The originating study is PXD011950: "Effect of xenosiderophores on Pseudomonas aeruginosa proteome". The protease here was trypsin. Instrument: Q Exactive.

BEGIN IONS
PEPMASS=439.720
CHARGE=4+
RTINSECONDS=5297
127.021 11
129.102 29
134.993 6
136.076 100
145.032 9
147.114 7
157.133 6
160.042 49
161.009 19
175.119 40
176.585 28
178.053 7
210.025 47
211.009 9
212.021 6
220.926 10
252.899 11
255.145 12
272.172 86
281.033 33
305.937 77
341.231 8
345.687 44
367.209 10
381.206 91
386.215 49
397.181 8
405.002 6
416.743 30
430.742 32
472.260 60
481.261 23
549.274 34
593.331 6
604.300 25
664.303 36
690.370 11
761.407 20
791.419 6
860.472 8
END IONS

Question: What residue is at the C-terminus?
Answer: It is arginine (R).

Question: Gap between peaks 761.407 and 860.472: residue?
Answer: The interval measures 99.065 and matches valine (V), residue mass 99.068.

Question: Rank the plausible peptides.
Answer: ALRPHDAVTMDYNPR
Match confidence: 99%
Alternatives: nothing close

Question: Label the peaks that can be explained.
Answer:
- Y immonium, 136.076
- a2, 157.133
- y1, 175.119
- y2-NH3, 255.145
- y2, 272.172
- b3, 341.231
- b6²⁺, 345.687
- b7²⁺, 381.206
- y3, 386.215
- b8²⁺, 430.742
- b9-H2O²⁺, 472.260
- b9²⁺, 481.261
- y4, 549.274
- b11²⁺, 604.300
- y5, 664.303
- b6, 690.370
- b7, 761.407
- b8, 860.472

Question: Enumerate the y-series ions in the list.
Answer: y1, y2, y3, y4 and y5.

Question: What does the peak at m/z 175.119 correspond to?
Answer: Assignment for m/z 175.119: y1, i.e. the last residue (R), charge 1+.